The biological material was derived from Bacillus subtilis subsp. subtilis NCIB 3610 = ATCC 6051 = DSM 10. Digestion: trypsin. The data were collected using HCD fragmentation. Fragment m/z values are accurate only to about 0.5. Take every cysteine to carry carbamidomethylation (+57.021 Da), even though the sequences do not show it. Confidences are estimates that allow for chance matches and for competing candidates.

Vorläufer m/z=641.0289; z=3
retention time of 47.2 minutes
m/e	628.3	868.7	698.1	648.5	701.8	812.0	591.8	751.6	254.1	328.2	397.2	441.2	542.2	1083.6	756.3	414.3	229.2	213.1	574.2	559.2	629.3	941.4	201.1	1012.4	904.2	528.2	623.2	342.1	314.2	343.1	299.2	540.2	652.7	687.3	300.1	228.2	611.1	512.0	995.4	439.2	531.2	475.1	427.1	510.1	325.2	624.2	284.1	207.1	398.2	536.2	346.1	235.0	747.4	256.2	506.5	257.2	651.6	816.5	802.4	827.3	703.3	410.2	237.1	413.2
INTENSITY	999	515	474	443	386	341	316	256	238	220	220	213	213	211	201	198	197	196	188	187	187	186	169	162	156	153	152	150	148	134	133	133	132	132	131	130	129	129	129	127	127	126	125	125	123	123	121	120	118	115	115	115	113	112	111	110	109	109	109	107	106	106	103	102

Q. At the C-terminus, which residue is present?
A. Arginine (R).

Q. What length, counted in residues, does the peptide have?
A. Peptide length = 18 residues.

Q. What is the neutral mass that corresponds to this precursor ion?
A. That works out to 1920.065 Da: (m/z − 1.00728) × 3.

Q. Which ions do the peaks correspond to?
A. 531.2 is y4, 628.3 is y5, 756.3 is y6, 827.3 is y7, 941.4 is y8, 1012.4 is y9, 1083.6 is y10, 542.2 is y10^2, 591.8 is y11^2, 648.5 is y12^2, 698.1 is y13^2, 812.0 is y15^2, 868.7 is y16^2, 299.2 is b3, 397.2 is b4-17, 414.3 is y7^2 or b4, 629.3 is y5+i

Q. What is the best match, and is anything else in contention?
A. ANLDLVLVAANAKPPVCR (99%)